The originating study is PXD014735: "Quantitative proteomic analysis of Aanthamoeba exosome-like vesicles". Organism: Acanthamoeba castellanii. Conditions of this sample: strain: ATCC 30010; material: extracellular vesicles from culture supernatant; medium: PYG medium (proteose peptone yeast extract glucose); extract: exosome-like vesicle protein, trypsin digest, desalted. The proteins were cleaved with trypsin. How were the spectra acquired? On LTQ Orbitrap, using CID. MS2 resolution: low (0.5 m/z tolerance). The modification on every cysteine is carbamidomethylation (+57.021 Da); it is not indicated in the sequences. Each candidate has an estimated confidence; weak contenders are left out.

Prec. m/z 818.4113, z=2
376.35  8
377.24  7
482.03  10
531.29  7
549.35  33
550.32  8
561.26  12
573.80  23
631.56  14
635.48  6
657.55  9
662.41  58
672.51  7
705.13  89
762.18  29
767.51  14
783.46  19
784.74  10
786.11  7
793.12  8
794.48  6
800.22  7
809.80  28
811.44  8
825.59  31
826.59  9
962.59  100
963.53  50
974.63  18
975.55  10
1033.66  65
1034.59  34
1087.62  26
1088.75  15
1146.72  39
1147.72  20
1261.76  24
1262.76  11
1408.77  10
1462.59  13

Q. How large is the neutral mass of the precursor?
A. Result 1634.808 Da; calc: (m/z − 1.00728) × 2.

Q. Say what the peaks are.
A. [(962.59, "y8"), (705.13, "y12++"), (1033.66, "y9"), (662.41, "y6"), (963.53, "y8 13C"), (1146.72, "y10"), (1034.59, "y9 13C"), (549.35, "y5"), (825.59, "y7"), (762.18, "y13++"), (809.80, "precursor-H2O++"), (1087.62, "b9"), (1261.76, "y11"), (573.80, "y10++"), (1147.72, "y10 13C"), (974.63, "b8"), (1088.75, "b9 13C"), (631.56, "y11++"), (1262.76, "y11 13C"), (482.03, "y8++"), (1408.77, "y12"), (975.55, "b8 13C"), (826.59, "y7 13C"), (657.55, "b6-NH3"), (550.32, "y5 13C"), (811.44, "b7"), (531.29, "y5-H2O"), (794.48, "b7-NH3")]

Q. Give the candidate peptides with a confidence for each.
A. LNFDLAHYITASDR
Chance of being right: 99%

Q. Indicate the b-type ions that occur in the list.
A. b7, b8 and b9.

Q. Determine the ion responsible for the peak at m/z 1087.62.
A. m/z 1087.62 represents b9, namely the first 9 residues (LNFDLAHYI), charge 1+.

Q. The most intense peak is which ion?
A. You are looking at y8 at m/z 962.59, which corresponds to the last 8 residues (HYITASDR), charge 1+.